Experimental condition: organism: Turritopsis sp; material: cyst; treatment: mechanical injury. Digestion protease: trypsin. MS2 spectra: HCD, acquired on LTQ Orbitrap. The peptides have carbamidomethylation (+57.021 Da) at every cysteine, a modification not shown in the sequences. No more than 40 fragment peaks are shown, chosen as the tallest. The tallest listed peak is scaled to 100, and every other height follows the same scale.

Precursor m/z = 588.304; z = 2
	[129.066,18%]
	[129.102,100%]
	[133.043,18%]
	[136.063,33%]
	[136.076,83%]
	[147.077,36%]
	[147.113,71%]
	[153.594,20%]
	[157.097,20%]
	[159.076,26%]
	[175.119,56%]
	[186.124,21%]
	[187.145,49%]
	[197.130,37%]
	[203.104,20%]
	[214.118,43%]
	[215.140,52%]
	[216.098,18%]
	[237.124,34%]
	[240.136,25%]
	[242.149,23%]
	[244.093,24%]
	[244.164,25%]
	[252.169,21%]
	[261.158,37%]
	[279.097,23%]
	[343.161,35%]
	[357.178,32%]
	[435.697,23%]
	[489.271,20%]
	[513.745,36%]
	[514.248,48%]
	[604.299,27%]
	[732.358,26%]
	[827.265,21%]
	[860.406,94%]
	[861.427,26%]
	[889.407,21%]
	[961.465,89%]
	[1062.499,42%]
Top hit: ITTGAQDDLNK [0.99]
Mods: none
Intensity explained: 46%
Cleavages seen: 8 of 10
Measured neutral mass: 1174.593 Da
Interpreted peaks: 129.102 y1-H2O | 147.113 y1 | 187.145 a2 | 197.130 b2-H2O | 215.140 b2 | 261.158 y2 | 343.161 internal DLN | 489.271 y4 | 604.299 y5 | 732.358 y6 | 860.406 y8 | 961.465 y9 | 1062.499 y10